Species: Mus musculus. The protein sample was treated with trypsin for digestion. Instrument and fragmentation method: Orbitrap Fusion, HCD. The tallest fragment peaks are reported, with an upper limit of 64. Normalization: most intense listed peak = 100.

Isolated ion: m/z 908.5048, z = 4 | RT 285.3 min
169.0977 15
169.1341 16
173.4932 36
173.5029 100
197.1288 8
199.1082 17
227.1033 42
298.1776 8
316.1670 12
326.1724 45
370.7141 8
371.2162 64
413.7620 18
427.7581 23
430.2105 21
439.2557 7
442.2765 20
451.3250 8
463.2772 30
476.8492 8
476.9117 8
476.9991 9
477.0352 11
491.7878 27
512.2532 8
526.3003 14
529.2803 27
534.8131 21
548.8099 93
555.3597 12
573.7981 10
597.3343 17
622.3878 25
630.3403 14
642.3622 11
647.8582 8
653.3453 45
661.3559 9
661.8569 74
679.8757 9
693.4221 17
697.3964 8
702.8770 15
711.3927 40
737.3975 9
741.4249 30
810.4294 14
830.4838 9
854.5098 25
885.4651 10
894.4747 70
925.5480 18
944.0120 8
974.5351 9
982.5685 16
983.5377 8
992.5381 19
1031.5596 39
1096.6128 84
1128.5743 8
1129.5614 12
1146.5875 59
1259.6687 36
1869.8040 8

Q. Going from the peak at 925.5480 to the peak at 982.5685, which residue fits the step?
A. A residue mass of 57.0215, that of glycine (G), matches the observed gap of 57.0205.

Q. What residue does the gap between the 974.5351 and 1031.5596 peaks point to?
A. The separation is 57.0245, consistent with glycine (G) at residue mass 57.0215.

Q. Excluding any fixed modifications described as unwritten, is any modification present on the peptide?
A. Yes. To be listed: a TMTpro tag on the N-terminus, deamidation on N22 and a TMTpro tag on K30.

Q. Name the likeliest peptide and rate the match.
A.
1. [TMTpro]-HIADLAGNPEVILPVPAFNVIN[Deamidated]GGSHAGNK[TMTpro] [very high, 99%]

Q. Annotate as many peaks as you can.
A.
y(1) +K[TMTpro]: 451.3250
y(3) +GN: 622.3878
y(4) +A: 693.4221
y(5) +H: 830.4838
y(7) +GS: 974.5351
y(8) +G: 1031.5596
y(9) +N[Deamidated]: 1146.5875
y(9) 2+: 573.7981
y(10) +I: 1259.6687
y(10) 2+: 630.3403
y(11) 2+ +V: 679.8757
y(13) 2+ +FN: 810.4294
y(15) 2+ +PA: 894.4747
y(16) 2+ +V: 944.0120
y(17) 2+ +P: 992.5381
b(1) +[TMTpro]-H: 442.2765
b(2) +I: 555.3597
b(4) +AD: 741.4249
b(4) 2+: 371.2162
b(5) +L: 854.5098
b(5) 2+: 427.7581
b(6) +A: 925.5480
b(6) 2+: 463.2772
b(7) +G: 982.5685
b(7) 2+: 491.7878
b(8) +N: 1096.6128
b(8) 2+: 548.8099
b(9) 2+ +P: 597.3343
b(10) 2+ +E: 661.8569
b(11) 2+ +V: 711.3927
y(9)-H2O: 1128.5743
y(9)-NH3: 1129.5614
y(15)-H2O 2+: 885.4651
y(17)-H2O 2+: 983.5377
b(10)-NH3 2+: 653.3453
b(11)-NH3 2+: 702.8770
int. PA: 169.0977
int. PV-CO: 169.1341
int. PV: 197.1288
int. PE-CO: 199.1082
int. PE: 227.1033
int. PAF: 316.1670
int. PEV: 326.1724
int. PAFN: 430.2105
int. PEVI: 439.2557
int. PAFNV: 529.2803
int. PAFNVI: 642.3622

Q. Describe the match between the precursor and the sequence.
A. Theoretical m/z = 908.5027, thus error = +2.4 ppm.